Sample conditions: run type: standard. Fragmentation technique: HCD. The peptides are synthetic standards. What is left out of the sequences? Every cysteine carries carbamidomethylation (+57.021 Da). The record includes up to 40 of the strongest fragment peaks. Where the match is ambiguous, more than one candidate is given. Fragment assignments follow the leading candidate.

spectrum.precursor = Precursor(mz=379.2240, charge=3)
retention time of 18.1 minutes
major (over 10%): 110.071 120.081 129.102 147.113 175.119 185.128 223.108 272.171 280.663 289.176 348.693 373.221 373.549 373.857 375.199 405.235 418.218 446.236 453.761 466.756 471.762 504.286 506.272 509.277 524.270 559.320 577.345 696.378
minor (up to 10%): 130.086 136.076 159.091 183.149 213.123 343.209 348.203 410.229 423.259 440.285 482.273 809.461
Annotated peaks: 175.119 y1, 375.199 y3, 446.236 y4, 559.320 y5, 696.378 y6, 348.693 y6(2+), 809.461 y7, 405.235 y7(2+), 453.761 y8(2+), 504.286 y9(2+), 440.285 b4, 577.345 b5, 289.176 b5(2+), 213.123 b2-NH3, 423.259 b4-NH3, 280.663 b5-NH3(2+), 373.221 prec-H2O(3+), 373.549 prec-NH3(3+), 185.128 internal LA, 348.203 internal PLH, 110.071 immonium H
Interpretation: KTPLHLAAER (prob. 99%)
Monoisotopic mass: 1134.6509 Da
Precursor mass error: -0.7 ppm
Explained intensity: 72%
Bonds covered: 8 of 9
Neutral mass: 1134.650 Da